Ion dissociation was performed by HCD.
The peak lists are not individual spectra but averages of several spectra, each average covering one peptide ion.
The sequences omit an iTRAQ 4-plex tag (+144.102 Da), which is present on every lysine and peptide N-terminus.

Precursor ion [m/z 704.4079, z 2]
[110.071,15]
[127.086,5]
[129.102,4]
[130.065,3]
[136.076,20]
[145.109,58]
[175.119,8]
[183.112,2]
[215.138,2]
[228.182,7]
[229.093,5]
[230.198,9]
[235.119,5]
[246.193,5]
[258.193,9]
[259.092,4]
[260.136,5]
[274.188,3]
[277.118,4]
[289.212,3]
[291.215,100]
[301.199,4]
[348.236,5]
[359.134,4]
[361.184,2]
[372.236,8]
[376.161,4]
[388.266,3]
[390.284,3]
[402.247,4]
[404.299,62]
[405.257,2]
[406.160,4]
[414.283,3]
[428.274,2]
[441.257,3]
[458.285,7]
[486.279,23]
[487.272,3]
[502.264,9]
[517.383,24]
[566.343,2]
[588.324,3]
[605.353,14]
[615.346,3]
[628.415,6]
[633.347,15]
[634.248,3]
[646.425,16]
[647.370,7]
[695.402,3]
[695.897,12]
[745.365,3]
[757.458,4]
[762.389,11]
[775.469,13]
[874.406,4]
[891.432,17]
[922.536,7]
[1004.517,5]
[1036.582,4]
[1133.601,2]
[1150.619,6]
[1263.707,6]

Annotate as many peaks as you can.
145.11 cleaved tag, 229.09 int NN, 230.20 a(1), 258.19 b(1), 259.09 int EE, 274.19 y(1)-NH3, 277.12 int FE, 291.22 y(1), 372.24 b(2), 376.16 int NNF, 404.30 y(2), 406.16 int FEE, 458.29 a(3), 486.28 b(3), 517.38 y(3), 605.35 a(4), 628.42 y(4)-H2O, 633.35 b(4), 646.43 y(4), 695.40 precursor-H2O(2+), 695.90 precursor-NH3(2+), 745.37 b(5)-NH3, 757.46 y(5)-H2O, 762.39 b(5), 775.47 y(5), 874.41 b(6)-NH3, 891.43 b(6), 922.54 y(6), 1004.52 b(7), 1036.58 y(7), 1133.60 y(8)-NH3, 1150.62 y(8)

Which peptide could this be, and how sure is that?
INNFEEILK (prob. 0.99)

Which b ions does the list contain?
b1, b2, b3, b4, b5, b6 and b7.

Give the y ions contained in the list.
y1, y2, y3, y4, y5, y6, y7 and y8.

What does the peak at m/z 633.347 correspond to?
The peak at m/z 633.347 is assigned to b(4), which represents the first 4 residues (INNF), charge 1+.

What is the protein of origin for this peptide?
Protein PFC0760c (PFC0760c, O77384), residues 2439 to 2447.